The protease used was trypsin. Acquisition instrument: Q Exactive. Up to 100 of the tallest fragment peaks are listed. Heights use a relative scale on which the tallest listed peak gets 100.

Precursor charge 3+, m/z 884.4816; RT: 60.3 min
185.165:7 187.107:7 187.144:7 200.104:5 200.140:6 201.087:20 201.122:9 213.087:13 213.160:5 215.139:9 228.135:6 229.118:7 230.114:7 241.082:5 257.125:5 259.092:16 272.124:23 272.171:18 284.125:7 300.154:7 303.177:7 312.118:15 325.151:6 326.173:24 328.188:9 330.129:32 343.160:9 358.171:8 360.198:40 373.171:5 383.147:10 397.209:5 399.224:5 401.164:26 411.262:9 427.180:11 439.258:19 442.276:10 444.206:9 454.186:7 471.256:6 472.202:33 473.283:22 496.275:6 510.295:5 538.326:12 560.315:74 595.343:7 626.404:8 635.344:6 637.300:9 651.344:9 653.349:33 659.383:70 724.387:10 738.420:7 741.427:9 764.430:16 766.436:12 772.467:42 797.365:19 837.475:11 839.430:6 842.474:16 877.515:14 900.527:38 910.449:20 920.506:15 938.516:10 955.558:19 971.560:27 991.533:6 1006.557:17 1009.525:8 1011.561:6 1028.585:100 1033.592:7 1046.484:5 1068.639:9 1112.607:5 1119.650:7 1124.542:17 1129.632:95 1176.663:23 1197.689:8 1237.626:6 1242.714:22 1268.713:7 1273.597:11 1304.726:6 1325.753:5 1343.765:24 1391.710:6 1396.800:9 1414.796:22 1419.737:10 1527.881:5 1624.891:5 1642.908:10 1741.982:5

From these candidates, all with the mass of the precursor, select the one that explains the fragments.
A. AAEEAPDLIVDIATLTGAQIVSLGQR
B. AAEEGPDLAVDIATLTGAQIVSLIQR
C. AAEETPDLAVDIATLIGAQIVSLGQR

Choice A (AAEEAPDLIVDIATLTGAQIVSLGQR). Compare the matched b and y ions: 24 for A, 3 for B and 12 for C.

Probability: 0.99
What each peak is:
int. IV-28	185.17
int. VS	187.11
int. TL-28	187.14
int. AQ	200.10
int. AE	201.09
int. SL	201.12
int. PD	213.09
int. IV	213.16
int. TL	215.14
int. DL	229.12
int. TGA	230.11
int. EE-18	241.08
int. GAQ	257.13
int. EE	259.09
b3	272.12
int. APD	284.13
int. DIA	300.15
y2	303.18
int. AEE-18	312.12
int. PDL	326.17
int. IVD	328.19
int. AEE	330.13
int. TGAQ	358.17
y3	360.20
a4	373.17
int. APDL	397.21
int. VDIA	399.22
b4	401.16
int. EEAP	427.18
a5	444.21
b5	472.20
y4	473.28
int. PDLIV	538.33
y5	560.32
int. PDLIVD	653.35
y6	659.38
y7	772.47
b8	797.37
y8	900.53
b9	910.45
y9	971.56
b10	1009.53
y10-17	1011.56
y10	1028.59
y11-17	1112.61
b11	1124.54
y11	1129.63
b12	1237.63
y12	1242.71
y13-18	1325.75
y13	1343.77
b14-18	1391.71
y14-18	1396.80
y14	1414.80
y15	1527.88
y16-18	1624.89
y16	1642.91
y17	1741.98